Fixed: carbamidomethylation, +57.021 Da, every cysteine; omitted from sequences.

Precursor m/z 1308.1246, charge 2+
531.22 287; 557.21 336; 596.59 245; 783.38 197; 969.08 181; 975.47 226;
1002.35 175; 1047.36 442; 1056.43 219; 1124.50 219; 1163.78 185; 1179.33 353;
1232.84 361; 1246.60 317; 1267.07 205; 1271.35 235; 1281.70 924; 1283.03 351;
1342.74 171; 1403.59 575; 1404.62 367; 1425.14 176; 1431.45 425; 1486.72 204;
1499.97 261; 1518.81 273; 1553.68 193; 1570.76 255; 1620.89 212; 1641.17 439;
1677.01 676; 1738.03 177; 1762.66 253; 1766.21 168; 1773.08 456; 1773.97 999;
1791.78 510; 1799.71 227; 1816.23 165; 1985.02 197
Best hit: VDTGLQPIDGTDGETATQGLDGLADR
Assignment confidence: fairly high, 90%
From protein: Fructose-bisphosphate aldolase (KP509_21G074600, A0A8T2SEK4); Measured neutral mass: 2614.235 Da
Annotated peaks:
1677.01  y17
1403.59  y14
1791.78  y18
1404.62  y14 M+1
531.22  y5
1518.81  y15
1570.76  b16
1799.71  b18
1056.43  y21-H2O^2+
1985.02  y20-NH3
1553.68  b16-NH3

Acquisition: The sample was sourced from Ceratopteris richardii. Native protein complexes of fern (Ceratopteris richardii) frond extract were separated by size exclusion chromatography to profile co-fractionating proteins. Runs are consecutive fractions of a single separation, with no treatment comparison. Recorded for this sample: run type: fraction series; material: frond extract; extract: native extract, size exclusion chromatography. The enzyme used for digestion was trypsin. The instrument in this experiment was Orbitrap Fusion. Low-resolution MS/MS; allow 0.5 m/z on fragment masses.